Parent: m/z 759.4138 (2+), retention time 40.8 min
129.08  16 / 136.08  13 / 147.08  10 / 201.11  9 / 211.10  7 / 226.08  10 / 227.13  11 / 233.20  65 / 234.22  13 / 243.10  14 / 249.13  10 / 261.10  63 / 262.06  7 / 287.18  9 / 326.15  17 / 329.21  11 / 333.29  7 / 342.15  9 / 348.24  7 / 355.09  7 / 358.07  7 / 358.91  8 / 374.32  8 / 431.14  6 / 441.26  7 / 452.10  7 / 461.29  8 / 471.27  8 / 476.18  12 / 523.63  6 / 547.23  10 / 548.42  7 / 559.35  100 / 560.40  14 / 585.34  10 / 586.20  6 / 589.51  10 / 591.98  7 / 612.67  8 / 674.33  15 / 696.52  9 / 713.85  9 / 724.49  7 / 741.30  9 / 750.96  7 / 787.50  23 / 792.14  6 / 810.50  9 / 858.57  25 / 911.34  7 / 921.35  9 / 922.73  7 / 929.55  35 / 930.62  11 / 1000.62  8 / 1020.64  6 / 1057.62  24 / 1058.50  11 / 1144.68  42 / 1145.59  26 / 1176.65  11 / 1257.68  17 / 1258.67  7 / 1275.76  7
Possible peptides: {"LFISGAAAIDPEVSK": 0.99}
Precursor error: -0.4 ppm | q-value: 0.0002 | Taxon: Ruminiclostridium cellulolyticum | Neutral mass: 1516.813 Da | Residues whose order the peaks leave open: L1-F2, P11-E12
Peak identities: 559.35 -> y5, 233.20 -> a2, 261.10 -> b2, 1144.68 -> y12, 929.55 -> y9, 1145.59 -> y12 iso1, 858.57 -> y8, 1057.62 -> y11, 787.50 -> y7, 1257.68 -> y13, 129.08 -> y1-H2O, 674.33 -> y6, 560.40 -> y5 iso1, 243.10 -> b2-H2O, 234.22 -> y2, 930.62 -> y9 iso1, 1058.50 -> y11 iso1, 589.51 -> b6, 147.08 -> y1, 461.29 -> b4, 1000.62 -> y10, 374.32 -> b3, 333.29 -> y3, 1258.67 -> y13 iso1

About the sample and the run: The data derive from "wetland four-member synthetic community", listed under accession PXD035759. Peptides were generated by digestion with trypsin. Which instrument and fragmentation? LTQ Orbitrap Elite and HCD. Fragment masses are of low resolution, good to about 0.5 m/z.